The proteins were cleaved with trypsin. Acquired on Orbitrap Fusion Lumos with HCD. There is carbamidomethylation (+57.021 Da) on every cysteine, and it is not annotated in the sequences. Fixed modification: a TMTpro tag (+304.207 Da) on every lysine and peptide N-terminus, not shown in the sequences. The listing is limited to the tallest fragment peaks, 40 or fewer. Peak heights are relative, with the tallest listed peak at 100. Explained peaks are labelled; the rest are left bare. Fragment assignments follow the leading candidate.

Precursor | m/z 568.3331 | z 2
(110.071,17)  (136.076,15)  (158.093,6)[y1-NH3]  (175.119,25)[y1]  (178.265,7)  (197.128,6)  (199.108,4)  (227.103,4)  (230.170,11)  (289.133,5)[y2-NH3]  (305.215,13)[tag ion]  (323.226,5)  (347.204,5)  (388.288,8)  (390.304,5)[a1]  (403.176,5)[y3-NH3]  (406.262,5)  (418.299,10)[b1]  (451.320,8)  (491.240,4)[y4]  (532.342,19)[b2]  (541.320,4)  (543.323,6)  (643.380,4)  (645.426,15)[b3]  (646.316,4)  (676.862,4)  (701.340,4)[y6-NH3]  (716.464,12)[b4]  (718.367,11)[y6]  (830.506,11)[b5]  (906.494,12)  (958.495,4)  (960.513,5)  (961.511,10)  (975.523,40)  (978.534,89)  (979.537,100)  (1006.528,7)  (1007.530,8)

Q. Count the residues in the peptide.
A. The peptide has 7 residues.

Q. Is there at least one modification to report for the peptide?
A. None.

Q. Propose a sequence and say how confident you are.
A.
1) INIANMR [firm, 99%]

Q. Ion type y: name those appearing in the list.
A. y1, y4 and y6.

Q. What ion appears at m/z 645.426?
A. The ion b3 accounts for m/z 645.426: the first 3 residues (INI), charge 1+.

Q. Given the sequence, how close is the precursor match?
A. The error is +1.1 ppm, given a calculated m/z of 568.3325.

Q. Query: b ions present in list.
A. b1, b2, b3, b4 and b5.